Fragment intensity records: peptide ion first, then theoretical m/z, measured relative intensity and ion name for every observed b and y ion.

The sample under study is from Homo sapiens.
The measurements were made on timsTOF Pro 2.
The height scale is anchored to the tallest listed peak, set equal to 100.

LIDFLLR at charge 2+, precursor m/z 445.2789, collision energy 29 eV
342.202; 5.9 (b3)
489.271; 4.9 (b4)
548.355; 2.2 (y4)
602.355; 3.3 (b5)
663.382; 100.0 (y5)
776.466; 24.1 (y6)

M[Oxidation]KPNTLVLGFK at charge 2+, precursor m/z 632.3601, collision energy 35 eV
276.138; 62.3 (b2)
294.181; 43.2 (y2)
373.190; 41.2 (b3)
464.287; 34.7 (y4)
563.355; 59.8 (y5)
676.439; 28.6 (y6)
701.365; 29.6 (b6)
777.487; 22.1 (y7)
800.433; 47.2 (b7)
891.530; 32.2 (y8)
913.518; 57.8 (b8)
970.539; 21.1 (b9)
988.583; 100.0 (y9)

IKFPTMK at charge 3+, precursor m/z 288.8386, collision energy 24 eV
242.186; 81.7 (b2)
278.153; 77.7 (y2)
379.201; 86.5 (y3)
389.255; 54.7 (b3)
476.254; 100.0 (y4)
623.322; 6.8 (y5)

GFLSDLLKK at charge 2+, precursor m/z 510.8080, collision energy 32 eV
205.097; 18.6 (b2)
275.208; 21.6 (y2)
318.181; 14.4 (b3)
388.292; 18.8 (y3)
405.213; 18.9 (b4)
501.376; 17.0 (y4)
520.240; 15.9 (b5)
616.403; 47.2 (y5)
633.324; 10.6 (b6)
703.435; 66.3 (y6)
816.519; 100.0 (y7)

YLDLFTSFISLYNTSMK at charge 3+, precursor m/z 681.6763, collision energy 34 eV
365.185; 35.9 (y3)
392.182; 40.2 (b3)
466.233; 44.6 (y4)
505.266; 31.9 (b4)
528.773; 3.6 (y9(2+))
580.276; 35.1 (y5)
652.334; 15.5 (b5)
743.339; 100.0 (y6)
753.382; 22.3 (b6)
840.414; 20.7 (b7)
856.423; 39.0 (y7)
943.455; 35.9 (y8)
987.482; 27.1 (b8)
1056.539; 13.9 (y9)
1187.598; 9.2 (b10)
1651.840; 3.6 (y14)

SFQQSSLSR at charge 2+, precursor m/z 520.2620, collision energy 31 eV
363.166; 27.2 (b3)
462.267; 21.0 (y4)
549.299; 47.6 (y5)
578.257; 21.0 (b5)
677.358; 38.2 (y6)
805.416; 100.0 (y7)

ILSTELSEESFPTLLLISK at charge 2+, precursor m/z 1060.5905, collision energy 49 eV
234.145; 58.5 (y2)
314.207; 84.7 (b3)
347.229; 48.9 (y3)
415.255; 44.3 (b4)
460.313; 23.3 (y4)
544.298; 86.4 (b5)
573.397; 43.2 (y5)
657.382; 50.0 (b6)
686.481; 21.0 (y6)
744.414; 77.3 (b7)
787.529; 48.9 (y7)
873.456; 41.5 (b8)
884.582; 100.0 (y8)
1002.499; 60.8 (b9)
1031.650; 72.7 (y9)
1089.531; 49.4 (b10)
1118.682; 41.5 (y10)
1236.599; 16.5 (b11)
1247.725; 21.6 (y11)
1376.767; 39.2 (y12)
1434.700; 33.5 (b13)
1463.799; 30.7 (y13)
1576.883; 11.9 (y14)
1660.868; 27.3 (b15)

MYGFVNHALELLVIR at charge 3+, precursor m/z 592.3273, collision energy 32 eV
288.203; 48.7 (y2)
425.189; 64.0 (b7(2+))
499.201; 38.0 (b4)
532.335; 62.6 (y9(2+))
589.356; 77.3 (y10(2+))
613.440; 57.3 (y5)
638.890; 58.0 (y11(2+))
712.312; 60.0 (b6)
712.425; 90.0 (y12(2+))
740.935; 57.3 (y13(2+))
742.482; 25.3 (y6)
822.467; 100.0 (y14(2+))
855.566; 43.3 (y7)
926.603; 48.7 (y8)
1033.492; 45.3 (b9)
1063.662; 90.7 (y9)
1177.705; 14.0 (y10)

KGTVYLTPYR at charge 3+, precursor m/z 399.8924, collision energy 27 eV
287.171; 35.3 (b3)
338.182; 26.2 (y2)
386.240; 85.6 (b4)
435.235; 100.0 (y3)
536.283; 29.0 (y4)
549.303; 97.2 (b5)
649.367; 33.9 (y5)
662.387; 39.2 (b6)
763.435; 26.2 (b7)
812.430; 25.5 (y6)

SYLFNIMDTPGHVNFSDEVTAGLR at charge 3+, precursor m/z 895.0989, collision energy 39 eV
251.103; 100.0 (b2)
345.224; 17.3 (y3)
364.187; 63.7 (b3)
416.262; 23.8 (y4)
511.255; 98.4 (b4)
517.309; 35.1 (y5)
616.378; 27.8 (y6)
625.298; 32.3 (b5)
654.333; 35.1 (y12(2+))
722.863; 58.4 (y13(2+))
738.353; 21.4 (b13(2+))
738.382; 64.1 (b6)
745.420; 18.5 (y7)
799.900; 72.6 (y15(2+))
850.424; 38.7 (y16(2+))
860.447; 36.7 (y8)
868.909; 40.7 (b15(2+))
869.423; 22.2 (b7)
907.937; 64.5 (y17(2+))
912.425; 38.3 (b16(2+))
947.479; 29.0 (y9)
973.457; 86.3 (y18(2+))
984.450; 23.8 (b8)
1029.999; 72.2 (y19(2+))
1083.994; 39.5 (b19(2+))
1085.497; 8.5 (b9)
1087.021; 90.3 (y20(2+))
1094.548; 21.4 (y10)
1160.555; 53.6 (y21(2+))
1208.591; 20.2 (y11)
1217.097; 46.0 (y22(2+))
1307.659; 12.9 (y12)
1376.630; 18.1 (b12)

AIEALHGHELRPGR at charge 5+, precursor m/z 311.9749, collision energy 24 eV
299.693; 77.0 (y5(2+))
329.193; 74.6 (y3)
364.214; 64.8 (y6(2+))
432.744; 62.4 (y7(2+))
461.254; 81.8 (y8(2+))
529.784; 100.0 (y9(2+))
598.378; 71.5 (y5)
727.421; 60.0 (y6)
829.432; 43.0 (b8)
864.480; 33.3 (y7)
921.501; 5.5 (y8)

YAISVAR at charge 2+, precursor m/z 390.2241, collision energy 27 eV
235.108; 53.6 (b2)
246.156; 39.1 (y2)
345.224; 33.1 (y3)
348.192; 32.3 (b3)
432.257; 74.2 (y4)
545.341; 100.0 (y5)
616.378; 89.9 (y6)

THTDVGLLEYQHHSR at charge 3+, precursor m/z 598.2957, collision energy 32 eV
399.210; 63.8 (y3)
536.269; 80.0 (y4)
554.257; 19.0 (b5)
591.804; 100.0 (y9(2+))
611.278; 71.4 (b6)
620.315; 41.9 (y10(2+))
956.433; 57.1 (y7)
966.489; 60.9 (b9)

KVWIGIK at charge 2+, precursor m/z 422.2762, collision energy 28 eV
317.218; 100.0 (y3)
430.302; 91.7 (y4)
584.355; 41.7 (b5)
616.382; 44.2 (y5)
697.440; 38.3 (b6)
715.450; 39.2 (y6)